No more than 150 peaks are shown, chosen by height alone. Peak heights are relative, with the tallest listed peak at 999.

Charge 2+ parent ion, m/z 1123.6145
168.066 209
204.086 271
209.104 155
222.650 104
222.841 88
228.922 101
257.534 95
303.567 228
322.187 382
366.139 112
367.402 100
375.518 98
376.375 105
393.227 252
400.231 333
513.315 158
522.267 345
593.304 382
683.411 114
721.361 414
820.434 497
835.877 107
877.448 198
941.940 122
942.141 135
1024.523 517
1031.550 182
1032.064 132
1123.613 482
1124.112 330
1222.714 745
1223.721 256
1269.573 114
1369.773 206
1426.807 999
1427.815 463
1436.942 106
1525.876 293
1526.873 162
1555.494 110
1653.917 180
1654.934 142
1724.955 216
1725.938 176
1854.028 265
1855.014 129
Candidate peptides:
1) IAHAEAQVGFPEVTLGILPGAR (confidence 99%)
Modifications: none
Elemental formula: C102H164N28O29
Calculated monoisotopic mass: 2245.2219 Da
Mass error: -3.3 ppm
Explained intensity: 77%
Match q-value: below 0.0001
Protein's organism: Bos taurus
Neutral mass: 2245.214 Da
Order taken from the database: I1-A2, P11-L15, G16-I17, P19-R22
Labelled peaks: 209.104 -> int(AH), 322.187 -> b3, 393.227 -> b4, 400.231 -> y4, 513.315 -> y5, 522.267 -> b5, 593.304 -> b6, 683.411 -> y7, 721.361 -> b7, 820.434 -> b8, 877.448 -> b9, 1024.523 -> b10, 1031.550 -> y20^2, 1123.613 -> precursor^2, 1124.112 -> precursor^2 M+1, 1222.714 -> y12, 1223.721 -> y12 M+1, 1369.773 -> y13, 1426.807 -> y14, 1427.815 -> y14 M+1, 1525.876 -> y15, 1526.873 -> y15 M+1, 1653.917 -> y16, 1654.934 -> y16 M+1, 1724.955 -> y17, 1854.028 -> y18

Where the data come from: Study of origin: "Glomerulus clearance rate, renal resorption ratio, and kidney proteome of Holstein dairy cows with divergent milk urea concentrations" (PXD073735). Species of origin: Bos taurus. Experimental condition: strain: German Holstein; material: kidney cortex and medulla; medium: total mixed ration, 15% crude protein. Digestion was done with trypsin. MS used: Q Exactive HF.